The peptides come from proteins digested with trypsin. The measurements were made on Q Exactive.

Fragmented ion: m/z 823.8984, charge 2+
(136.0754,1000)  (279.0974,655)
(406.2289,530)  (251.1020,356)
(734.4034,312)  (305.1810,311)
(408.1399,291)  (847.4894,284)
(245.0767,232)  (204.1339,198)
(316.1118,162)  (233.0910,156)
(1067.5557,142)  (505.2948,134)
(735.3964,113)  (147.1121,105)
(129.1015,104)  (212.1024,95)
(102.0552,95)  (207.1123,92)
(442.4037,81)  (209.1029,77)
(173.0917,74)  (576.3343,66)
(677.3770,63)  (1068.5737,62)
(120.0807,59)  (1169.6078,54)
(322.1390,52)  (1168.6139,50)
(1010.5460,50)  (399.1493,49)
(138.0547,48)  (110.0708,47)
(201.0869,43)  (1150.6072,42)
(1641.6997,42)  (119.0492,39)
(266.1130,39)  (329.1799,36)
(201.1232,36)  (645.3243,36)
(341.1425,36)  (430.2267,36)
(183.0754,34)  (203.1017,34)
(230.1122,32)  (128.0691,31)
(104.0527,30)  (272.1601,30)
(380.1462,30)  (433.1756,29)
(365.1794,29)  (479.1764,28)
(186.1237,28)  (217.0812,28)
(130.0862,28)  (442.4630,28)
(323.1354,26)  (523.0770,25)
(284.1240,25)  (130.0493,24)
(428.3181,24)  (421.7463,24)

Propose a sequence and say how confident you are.
YDEATGYLGTAVTTGK 99%

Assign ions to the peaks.
102.0552: Imm-E, 129.1015: y1-18, 130.0862: y1-17, 136.0754: Imm-Y, 147.1121: y1, 173.0917: int(AT), 183.0754: int(EA-18), 186.1237: y2-18, 201.0869: int(EA), 201.1232: int(VT), 203.1017: int(TT), 204.1339: y2, 212.1024: int(ATG-18), 217.0812: int(DE-28), 230.1122: int(ATG), 245.0767: int(DE), 251.1020: a2, 272.1601: int(LGT), 279.0974: b2, 305.1810: y3, 316.1118: int(DEA), 322.1390: int(TGY), 329.1799: int(GTAV), 380.1462: a3, 406.2289: y4, 408.1399: b3, 479.1764: b4, 505.2948: y5, 576.3343: y6, 677.3770: y7, 734.4034: y8, 847.4894: y9, 1010.5460: y10, 1150.6072: y12-18, 1168.6139: y12, 1169.6078: y12 13C